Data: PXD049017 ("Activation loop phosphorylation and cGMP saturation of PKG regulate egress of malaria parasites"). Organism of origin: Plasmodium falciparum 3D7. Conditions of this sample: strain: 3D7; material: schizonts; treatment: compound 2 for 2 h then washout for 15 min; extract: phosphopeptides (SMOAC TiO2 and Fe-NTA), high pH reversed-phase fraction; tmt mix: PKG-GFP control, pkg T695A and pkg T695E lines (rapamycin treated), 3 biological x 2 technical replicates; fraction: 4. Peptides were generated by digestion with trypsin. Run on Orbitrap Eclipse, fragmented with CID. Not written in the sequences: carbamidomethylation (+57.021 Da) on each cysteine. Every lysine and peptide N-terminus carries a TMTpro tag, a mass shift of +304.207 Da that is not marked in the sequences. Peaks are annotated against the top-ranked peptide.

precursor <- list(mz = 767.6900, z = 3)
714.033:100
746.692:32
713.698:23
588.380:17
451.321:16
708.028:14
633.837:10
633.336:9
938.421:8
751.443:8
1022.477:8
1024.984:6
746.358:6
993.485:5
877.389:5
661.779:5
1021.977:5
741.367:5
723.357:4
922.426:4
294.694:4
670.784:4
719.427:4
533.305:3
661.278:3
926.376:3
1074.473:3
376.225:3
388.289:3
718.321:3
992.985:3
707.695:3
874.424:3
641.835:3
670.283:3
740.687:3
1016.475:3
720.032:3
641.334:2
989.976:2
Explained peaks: 294.69 (y2 2+), 376.23 (y3 2+), 451.32 (y1), 533.31 (y6 2+), 588.38 (y2), 633.34 (y8-H3PO4 2+), 633.84 (y8-H3PO4 2+ isotope), 746.36 (prec-CH4SO 3+), 751.44 (y3), 874.42 (b5-CH4SO), 938.42 (b5)
Suggested sequence: M[Oxidation]EQNDMS[Phospho]NSLYHK (0.50) / MEQNDM[Oxidation]S[Phospho]NSLYHK (0.30) / M[Oxidation]EQNDMSNS[Phospho]LYHK (0.05)
The doubt is over which residue is modified.
From protein: Ubiquitin carboxyl-terminal hydrolase 2, putative (PF3D7_0516700, Q8I3U1)
Residues: 906-918